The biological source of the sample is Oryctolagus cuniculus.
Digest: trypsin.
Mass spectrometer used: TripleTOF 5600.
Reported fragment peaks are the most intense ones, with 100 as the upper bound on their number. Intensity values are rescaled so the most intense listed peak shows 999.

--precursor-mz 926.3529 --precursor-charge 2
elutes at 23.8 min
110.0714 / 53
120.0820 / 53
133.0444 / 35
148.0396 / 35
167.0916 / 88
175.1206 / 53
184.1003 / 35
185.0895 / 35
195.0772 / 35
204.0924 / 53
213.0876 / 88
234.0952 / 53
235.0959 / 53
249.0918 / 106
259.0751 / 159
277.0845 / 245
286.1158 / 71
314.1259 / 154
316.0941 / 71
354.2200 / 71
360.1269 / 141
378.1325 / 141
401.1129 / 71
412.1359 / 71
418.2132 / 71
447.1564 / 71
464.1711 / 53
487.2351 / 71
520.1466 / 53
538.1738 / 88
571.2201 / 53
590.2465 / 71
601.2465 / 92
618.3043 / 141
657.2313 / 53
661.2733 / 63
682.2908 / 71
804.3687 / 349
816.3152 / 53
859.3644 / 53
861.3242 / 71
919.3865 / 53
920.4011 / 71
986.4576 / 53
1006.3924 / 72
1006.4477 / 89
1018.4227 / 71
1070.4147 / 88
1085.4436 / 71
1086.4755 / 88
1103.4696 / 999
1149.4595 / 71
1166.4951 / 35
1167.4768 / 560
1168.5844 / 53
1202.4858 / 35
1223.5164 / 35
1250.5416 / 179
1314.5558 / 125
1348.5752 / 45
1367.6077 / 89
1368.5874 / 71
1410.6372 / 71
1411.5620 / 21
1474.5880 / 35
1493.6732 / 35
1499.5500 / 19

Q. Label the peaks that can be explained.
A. 120.08 -> imm F, 133.04 -> imm C(cam), 175.12 -> y1, 213.09 -> b2-CH4SO, 249.09 -> a2, 259.08 -> b2-H2O, 277.08 -> b2, 360.13 -> b3-H2O, 378.13 -> b3, 418.21 -> y3-NH3, 520.15 -> b4-H2O, 538.17 -> b4, 618.30 -> y5-CH4SO, 682.29 -> y5, 804.37 -> y7-CH4SO, 1070.41 -> y9, 1149.46 -> y10-H2O, 1167.48 -> y10, 1250.54 -> y11-CH4SO, 1314.56 -> y11, 1474.59 -> y12

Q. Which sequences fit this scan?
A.
- M[+15.9949]ETC[+57.0215]FPSDGESC[+57.0215]M[+15.9949]IR | high, 99%

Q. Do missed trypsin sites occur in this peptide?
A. Zero missed sites.

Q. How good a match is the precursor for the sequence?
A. Theoretical m/z 926.3544; mass error -1.7 ppm.

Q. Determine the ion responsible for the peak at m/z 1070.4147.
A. Ion y9 is the peak at m/z 1070.4147: the last 9 residues (SDGESCMIR), charge 1+.